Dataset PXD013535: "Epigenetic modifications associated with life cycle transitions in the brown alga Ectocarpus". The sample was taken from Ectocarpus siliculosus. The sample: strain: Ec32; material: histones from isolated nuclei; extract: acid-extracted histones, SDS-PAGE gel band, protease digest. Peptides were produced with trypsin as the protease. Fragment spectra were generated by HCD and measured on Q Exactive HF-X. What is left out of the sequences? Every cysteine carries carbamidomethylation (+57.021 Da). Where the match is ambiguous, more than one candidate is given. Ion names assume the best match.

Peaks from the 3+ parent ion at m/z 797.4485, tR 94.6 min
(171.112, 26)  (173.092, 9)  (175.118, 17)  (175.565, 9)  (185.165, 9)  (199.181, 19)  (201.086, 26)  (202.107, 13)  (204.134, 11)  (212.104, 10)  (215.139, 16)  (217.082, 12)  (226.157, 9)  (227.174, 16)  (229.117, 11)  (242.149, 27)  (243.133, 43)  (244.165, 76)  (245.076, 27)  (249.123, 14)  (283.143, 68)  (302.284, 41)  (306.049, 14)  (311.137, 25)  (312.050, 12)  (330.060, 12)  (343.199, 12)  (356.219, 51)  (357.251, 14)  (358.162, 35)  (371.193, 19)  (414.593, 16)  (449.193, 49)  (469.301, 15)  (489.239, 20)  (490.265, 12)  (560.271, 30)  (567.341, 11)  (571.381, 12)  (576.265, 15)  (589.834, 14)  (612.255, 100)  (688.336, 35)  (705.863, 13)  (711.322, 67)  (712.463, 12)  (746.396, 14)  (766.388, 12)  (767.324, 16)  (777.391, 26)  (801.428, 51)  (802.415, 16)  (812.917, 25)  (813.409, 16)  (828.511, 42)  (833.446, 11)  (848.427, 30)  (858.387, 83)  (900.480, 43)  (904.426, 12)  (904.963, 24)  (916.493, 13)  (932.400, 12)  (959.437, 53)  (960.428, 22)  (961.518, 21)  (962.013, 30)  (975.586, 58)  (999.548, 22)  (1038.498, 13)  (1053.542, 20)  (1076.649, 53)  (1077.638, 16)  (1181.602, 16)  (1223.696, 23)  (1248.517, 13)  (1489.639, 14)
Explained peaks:
204.134	y(2)
215.139	a(2)
243.133	b(2)
356.219	b(3)
469.301	b(4)
746.396	y(8)
777.391	y(16)++
812.917	y(17)++
848.427	y(18)++
904.963	y(19)++
916.493	y(10)
961.518	y(20)++
962.013	y(20)++ M+1
Potential peptides: {"LELIILAAGSEVQHAVAAADTLGK": "probable"}
Calculated mass: 2389.3217 Da; Precursor mass error: +0.8 ppm; Share of listed intensity explained: 16%; Protein match: transketolase (Esi_0002_0327, D7FQF5); Species: Ectocarpus siliculosus